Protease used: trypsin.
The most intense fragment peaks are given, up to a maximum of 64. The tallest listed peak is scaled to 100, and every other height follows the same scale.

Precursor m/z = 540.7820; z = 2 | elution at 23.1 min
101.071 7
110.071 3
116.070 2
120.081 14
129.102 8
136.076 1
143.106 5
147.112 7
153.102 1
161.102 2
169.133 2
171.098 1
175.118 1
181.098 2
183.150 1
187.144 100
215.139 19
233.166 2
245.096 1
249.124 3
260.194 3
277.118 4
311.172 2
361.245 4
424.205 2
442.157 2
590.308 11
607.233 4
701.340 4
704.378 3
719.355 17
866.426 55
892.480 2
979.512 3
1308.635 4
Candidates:
  TLFENDTIK - 99%
Precursor error: -0.4 ppm
Share of listed intensity explained: 83%
Bond coverage: 7 of 8
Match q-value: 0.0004
Precursor neutral mass: 1079.549 Da
Order not fixed by the main ion series: N5-D6
Annotated peaks:
187.144  a2
866.426  y7
215.139  b2
719.355  y6
120.081  Imm-F
590.308  y5
129.102  y1-H2O
147.112  y1
361.245  y3
701.340  y6-H2O
277.118  int. FE
260.194  y2
249.124  int. FE-CO
979.512  y8